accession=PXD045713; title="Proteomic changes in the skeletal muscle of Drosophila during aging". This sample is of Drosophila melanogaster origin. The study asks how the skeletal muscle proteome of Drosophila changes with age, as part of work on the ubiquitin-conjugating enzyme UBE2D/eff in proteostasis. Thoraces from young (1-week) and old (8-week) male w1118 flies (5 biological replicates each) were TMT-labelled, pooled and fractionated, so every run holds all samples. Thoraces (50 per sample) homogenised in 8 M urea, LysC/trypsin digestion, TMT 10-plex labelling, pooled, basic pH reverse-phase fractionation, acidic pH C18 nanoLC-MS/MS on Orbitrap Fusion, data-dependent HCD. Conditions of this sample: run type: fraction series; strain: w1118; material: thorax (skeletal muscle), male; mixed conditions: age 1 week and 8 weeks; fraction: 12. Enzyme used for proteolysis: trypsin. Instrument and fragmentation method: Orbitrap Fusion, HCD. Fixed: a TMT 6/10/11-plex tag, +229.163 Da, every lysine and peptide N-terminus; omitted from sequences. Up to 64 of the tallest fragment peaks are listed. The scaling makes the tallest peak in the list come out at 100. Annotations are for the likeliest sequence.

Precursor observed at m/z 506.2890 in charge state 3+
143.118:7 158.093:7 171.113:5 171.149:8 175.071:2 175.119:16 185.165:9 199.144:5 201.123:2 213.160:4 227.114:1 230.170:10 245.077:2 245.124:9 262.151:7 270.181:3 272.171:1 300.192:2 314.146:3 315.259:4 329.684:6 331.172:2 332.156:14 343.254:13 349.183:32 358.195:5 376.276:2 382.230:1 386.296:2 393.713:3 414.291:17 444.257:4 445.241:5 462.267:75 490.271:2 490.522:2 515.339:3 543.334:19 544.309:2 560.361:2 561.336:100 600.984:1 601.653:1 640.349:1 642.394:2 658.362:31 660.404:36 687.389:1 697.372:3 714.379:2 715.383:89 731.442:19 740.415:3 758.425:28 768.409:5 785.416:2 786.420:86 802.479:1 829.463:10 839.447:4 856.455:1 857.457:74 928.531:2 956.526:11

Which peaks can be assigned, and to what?
143.118 -> internal AV-CO; 158.093 -> y1-NH3; 171.113 -> internal AV; 171.149 -> internal VV-CO; 175.071 -> internal SS; 175.119 -> y1; 185.165 -> internal VI-CO; 199.144 -> internal VV; 201.123 -> internal IS; 213.160 -> internal VI; 230.170 -> whole tag; 245.077 -> internal ED; 245.124 -> y2-NH3; 262.151 -> y2; 270.181 -> internal AVV; 300.192 -> internal VIS; 315.259 -> a1; 331.172 -> y3-H2O; 332.156 -> y3-NH3; 343.254 -> b1; 349.183 -> y3; 386.296 -> a2; 414.291 -> b2; 444.257 -> y4-H2O; 445.241 -> y4-NH3; 462.267 -> y4; 515.339 -> a3; 543.334 -> b3; 544.309 -> y5-NH3; 561.336 -> y5; 640.349 -> b4-H2O; 642.394 -> y6-H2O; 658.362 -> b4; 660.404 -> y6; 687.389 -> a5; 697.372 -> b5-H2O; 715.383 -> b5; 731.442 -> y7; 758.425 -> a6; 768.409 -> b6-H2O; 786.420 -> b6; 802.479 -> y8; 829.463 -> a7; 839.447 -> b7-H2O; 857.457 -> b7; 928.531 -> a8; 956.526 -> b8

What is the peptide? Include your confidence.
LAEDGAAVVISSR - 99%

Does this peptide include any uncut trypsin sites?
No site was missed.

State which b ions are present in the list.
b1, b2, b3, b4, b5, b6, b7 and b8.

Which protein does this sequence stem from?
Dehydrogenase/reductase 4 (Dhrs4, Q9VRJ4), residues 91 to 103.

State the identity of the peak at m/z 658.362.
The annotation at m/z 658.362 is b4, which stands for the first 4 residues (LAED), charge 1+.